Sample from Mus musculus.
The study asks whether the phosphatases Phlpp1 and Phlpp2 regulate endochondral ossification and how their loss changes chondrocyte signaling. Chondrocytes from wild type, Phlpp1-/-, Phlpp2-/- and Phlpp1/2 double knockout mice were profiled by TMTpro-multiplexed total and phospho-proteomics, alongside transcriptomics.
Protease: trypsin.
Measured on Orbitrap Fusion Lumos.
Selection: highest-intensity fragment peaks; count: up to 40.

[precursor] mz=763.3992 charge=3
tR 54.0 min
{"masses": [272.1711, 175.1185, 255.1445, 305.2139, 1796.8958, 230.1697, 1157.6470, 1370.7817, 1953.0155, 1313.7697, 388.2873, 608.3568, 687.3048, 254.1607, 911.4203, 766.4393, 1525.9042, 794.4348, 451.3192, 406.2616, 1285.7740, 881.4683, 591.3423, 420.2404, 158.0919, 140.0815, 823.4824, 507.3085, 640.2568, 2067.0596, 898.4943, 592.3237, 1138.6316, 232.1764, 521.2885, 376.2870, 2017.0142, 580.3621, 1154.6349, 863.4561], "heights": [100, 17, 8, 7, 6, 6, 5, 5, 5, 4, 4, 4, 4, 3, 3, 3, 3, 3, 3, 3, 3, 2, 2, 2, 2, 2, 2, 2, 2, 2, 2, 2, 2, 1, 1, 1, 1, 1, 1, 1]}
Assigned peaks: y1 175.12 | y2 272.17 | b1 406.26 | b2 507.31 | b3 608.36 | b4 794.43 | b5 881.47 | b6 1313.77 | b12 2017.01 | y1-NH3 158.09 | y2-H2O 254.16 | y2-NH3 255.14 | y8-CH4SO 911.42 | b5-H2O 863.46 | b12-CH4SO 1953.02 | a3 580.36 | a4 766.44 | a6 1285.77 | intact tag 305.21
Possible peptides:
#1 (tmtpro)-TTTWSK(tmtpro)PTM(ox)QDDPR, very strong
Mass error: -0.3 ppm | Backbone bonds with an ion: 8 of 13 | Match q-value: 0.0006 | Precursor neutral mass: 2287.176 Da